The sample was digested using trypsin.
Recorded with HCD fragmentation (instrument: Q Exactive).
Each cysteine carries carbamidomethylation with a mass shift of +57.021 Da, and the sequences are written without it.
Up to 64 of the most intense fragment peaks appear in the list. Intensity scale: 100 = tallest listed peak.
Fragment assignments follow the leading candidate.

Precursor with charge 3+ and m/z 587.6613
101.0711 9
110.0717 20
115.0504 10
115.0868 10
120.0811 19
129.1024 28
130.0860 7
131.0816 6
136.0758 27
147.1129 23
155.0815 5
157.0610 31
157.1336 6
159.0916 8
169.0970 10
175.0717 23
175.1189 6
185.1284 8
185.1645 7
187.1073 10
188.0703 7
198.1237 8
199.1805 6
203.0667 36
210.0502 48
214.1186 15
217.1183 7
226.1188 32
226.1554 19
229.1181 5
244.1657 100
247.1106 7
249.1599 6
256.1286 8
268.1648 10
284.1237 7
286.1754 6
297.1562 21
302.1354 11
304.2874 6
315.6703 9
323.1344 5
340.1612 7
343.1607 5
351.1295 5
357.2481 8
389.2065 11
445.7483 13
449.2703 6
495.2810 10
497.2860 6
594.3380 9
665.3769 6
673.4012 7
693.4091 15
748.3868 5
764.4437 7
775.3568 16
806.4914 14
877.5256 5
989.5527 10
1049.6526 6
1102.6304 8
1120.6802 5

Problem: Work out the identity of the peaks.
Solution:
147.1129,y1
244.1657,y2
357.2481,y3
1049.6526,y9
1120.6802,y10
673.4012,y12(2+)
203.0667,b2
302.1354,b3
129.1024,y1-18
130.0860,y1-17
226.1554,y2-18
284.1237,b3-18
175.0717,a2
268.1648,internal APV
297.1562,internal PQA
340.1612,internal NPQ
497.2860,internal VHFL
594.3380,internal PVHFL
693.4091,internal PVHFLV
101.0711,imm Q
110.0717,imm H
120.0811,imm F

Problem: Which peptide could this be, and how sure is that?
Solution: {"SDVNPQAPVHFLVIPK": "confident, 99%"}

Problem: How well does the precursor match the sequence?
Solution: m/z calculated: 587.6613. Resulting error: 0.0 ppm.

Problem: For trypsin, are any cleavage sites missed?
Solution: No site was missed.